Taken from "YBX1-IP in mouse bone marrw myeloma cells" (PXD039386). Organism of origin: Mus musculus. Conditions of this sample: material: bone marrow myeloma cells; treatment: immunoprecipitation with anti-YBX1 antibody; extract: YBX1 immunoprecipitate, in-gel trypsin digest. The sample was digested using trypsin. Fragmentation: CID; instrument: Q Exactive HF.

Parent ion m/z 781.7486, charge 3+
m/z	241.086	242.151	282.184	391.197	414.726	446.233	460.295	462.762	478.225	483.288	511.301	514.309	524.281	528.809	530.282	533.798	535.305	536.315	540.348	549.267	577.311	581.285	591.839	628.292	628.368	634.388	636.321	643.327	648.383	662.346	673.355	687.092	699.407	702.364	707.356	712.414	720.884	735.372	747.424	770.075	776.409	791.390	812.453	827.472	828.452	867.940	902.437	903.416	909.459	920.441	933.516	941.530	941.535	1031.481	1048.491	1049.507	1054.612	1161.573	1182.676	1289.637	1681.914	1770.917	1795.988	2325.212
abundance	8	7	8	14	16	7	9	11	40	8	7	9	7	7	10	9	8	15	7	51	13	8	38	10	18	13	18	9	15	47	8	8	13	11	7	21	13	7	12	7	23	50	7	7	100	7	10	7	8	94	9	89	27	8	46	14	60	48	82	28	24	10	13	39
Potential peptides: {"LK[Carbamidomethyl]SLEAEILQLQEELASSER": "toss-up, 45%", "LKSLE[Carbamidomethyl]AEILQLQEELASSER": "long shot, 15%", "[Carbamidomethyl]-LKSLEAEILQLQEELASSER": "long shot, 5%", "other": "long shot, 35%"}
The doubt is over which residue is modified.
Precursor neutral mass: 2342.224 Da
Ion assignments for the leading candidate:
b7 828.452
y8 920.441
b8 941.530
b10 1182.676
b9 1054.612
y5 549.267
y7 791.390
y10 1161.573
y6 662.346
y9 1048.491
y4 478.225
b10++ 591.839
y11 1289.637
b14 1681.914
b12++ 712.414
b5 628.368
y11-H2O++ 636.321
b7++ 414.726
b11++ 648.383
y3 391.197
b6 699.407
b8-NH3++ 462.762
y8-H2O 902.437
b16++ 933.516
b2-NH3 282.184
y10++ 581.285
y9-NH3 1031.481
internal LQ 242.151
y8-NH3 903.416